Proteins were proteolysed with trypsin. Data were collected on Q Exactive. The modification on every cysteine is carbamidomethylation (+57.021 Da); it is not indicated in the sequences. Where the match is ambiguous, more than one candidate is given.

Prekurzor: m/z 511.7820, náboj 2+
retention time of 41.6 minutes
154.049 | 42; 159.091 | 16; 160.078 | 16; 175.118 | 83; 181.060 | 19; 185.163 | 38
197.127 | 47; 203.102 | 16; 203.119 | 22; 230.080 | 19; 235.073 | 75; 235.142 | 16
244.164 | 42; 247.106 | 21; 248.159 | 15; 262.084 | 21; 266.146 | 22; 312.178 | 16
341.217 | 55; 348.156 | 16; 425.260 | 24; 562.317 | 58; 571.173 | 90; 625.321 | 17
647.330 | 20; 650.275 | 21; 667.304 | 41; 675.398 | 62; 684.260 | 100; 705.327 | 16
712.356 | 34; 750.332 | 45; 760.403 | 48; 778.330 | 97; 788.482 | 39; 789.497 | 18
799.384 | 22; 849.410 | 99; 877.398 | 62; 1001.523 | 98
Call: SM(+15.99)ILHLHR (confident, 99%)
Mods: oxidation on M2 | Chemical formula: C44H75N15O11S | Calculated monoisotopic mass: 1021.5491 Da | Precursor error: +0.3 ppm | Bond coverage: 6 of 7 | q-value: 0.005 | Observed mass: 1021.549 Da | Termini: one end was not made by the enzyme | Order not fixed by the main ion series: S1-M2
Matched peaks: y1 175.118; b2 235.073; y5 675.398; y4 562.317; y6 788.482; y3 425.260; b3 348.156; y2 312.178